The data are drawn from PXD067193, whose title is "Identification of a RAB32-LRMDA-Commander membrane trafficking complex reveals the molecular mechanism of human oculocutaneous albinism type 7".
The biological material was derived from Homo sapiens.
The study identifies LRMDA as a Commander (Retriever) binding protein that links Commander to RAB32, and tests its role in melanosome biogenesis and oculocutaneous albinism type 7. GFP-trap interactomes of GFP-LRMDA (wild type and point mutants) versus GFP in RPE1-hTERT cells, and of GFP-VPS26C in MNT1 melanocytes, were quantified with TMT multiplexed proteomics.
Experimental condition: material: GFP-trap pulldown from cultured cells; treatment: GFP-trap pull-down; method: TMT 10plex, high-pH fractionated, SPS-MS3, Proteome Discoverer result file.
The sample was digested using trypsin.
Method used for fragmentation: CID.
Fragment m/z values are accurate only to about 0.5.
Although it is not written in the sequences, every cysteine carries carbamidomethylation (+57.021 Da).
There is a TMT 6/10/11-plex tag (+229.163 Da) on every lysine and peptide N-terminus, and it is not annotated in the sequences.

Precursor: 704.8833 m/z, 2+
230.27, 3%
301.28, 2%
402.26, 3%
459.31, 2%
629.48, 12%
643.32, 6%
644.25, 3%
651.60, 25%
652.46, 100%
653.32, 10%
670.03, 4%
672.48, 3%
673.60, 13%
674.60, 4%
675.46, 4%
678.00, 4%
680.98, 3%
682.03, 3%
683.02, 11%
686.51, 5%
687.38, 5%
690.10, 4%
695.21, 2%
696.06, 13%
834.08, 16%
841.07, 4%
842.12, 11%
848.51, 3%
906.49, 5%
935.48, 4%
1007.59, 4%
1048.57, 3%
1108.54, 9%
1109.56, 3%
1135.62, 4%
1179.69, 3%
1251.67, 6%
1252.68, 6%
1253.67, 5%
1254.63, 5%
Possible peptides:
#1 ATTSGSNSISVR	90%
PTMs: only the fixed ones; Precursor mass error: -0.0 ppm; Share of listed intensity explained: 20%; Source protein: Ankyrin repeat and LEM domain-containing protein 2 (ANKLE2, Q86XL3); Location: 627-638; Organism: Homo sapiens; Measured neutral mass: 1407.752 Da; Residues the ladder does not order: S4-S6, V11-R12
Assignments: precursor-H2O²⁺ = 696.06, b5-H2O = 629.48, y11 = 1108.54, y9 = 906.49, y10 = 1007.59, y6 = 675.46, b8 = 935.48, b10 = 1135.62, b9 = 1048.57, y11 iso1 = 1109.56, b7 = 848.51, b2 = 402.26, b1 = 301.28